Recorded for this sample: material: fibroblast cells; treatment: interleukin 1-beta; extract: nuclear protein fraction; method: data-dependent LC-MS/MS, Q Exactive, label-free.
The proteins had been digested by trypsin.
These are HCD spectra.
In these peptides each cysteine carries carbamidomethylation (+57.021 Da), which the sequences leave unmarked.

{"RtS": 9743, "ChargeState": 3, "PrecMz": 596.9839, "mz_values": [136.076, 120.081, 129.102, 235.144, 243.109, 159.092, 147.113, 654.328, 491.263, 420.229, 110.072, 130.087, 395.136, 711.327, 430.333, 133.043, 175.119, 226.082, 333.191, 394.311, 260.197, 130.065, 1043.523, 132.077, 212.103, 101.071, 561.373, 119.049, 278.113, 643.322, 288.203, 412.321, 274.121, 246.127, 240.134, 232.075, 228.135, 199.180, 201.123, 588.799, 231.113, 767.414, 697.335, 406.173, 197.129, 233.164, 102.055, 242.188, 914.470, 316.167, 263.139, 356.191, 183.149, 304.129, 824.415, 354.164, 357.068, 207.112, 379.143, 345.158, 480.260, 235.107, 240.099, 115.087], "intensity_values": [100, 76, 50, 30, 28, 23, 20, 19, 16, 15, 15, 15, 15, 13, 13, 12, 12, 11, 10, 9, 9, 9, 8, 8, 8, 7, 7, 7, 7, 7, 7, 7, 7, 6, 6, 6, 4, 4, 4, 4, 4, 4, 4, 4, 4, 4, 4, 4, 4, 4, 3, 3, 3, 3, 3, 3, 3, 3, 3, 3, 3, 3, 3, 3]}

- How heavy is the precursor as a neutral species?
  A neutral mass of 1787.930 Da follows from (m/z − 1.00728) × 3.

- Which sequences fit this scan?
  VYNQIKEFIYACLK (confident)

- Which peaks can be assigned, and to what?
  147.113 -> y1 | 260.197 -> y2 | 420.229 -> y3 | 491.263 -> y4 | 654.328 -> y5 | 767.414 -> y6 | 914.470 -> y7 | 1043.523 -> y8 | 263.139 -> b2 | 129.102 -> y1-H2O | 130.087 -> y1-NH3 | 242.188 -> y2-H2O | 235.144 -> a2 | 207.112 -> int YA-CO | 232.075 -> int AC | 235.107 -> int YA | 243.109 -> int NQ | 246.127 -> int CL-CO | 274.121 -> int CL | 278.113 -> int YN | 345.158 -> int ACL | 356.191 -> int NQI | 395.136 -> int YAC | 406.173 -> int YNQ | 101.071 -> imm. Q | 102.055 -> imm. E | 120.081 -> imm. F | 133.043 -> imm. C(cam) | 136.076 -> imm. Y

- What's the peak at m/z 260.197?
  The ion at m/z 260.197 is y2, corresponding to the last 2 residues (LK), charge 1+.

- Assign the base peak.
  The ion imm. Y accounts for m/z 136.076: the immonium ion of tyrosine.

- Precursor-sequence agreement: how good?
  The calculated m/z equals 596.9833; accordingly, the error equals +1.0 ppm.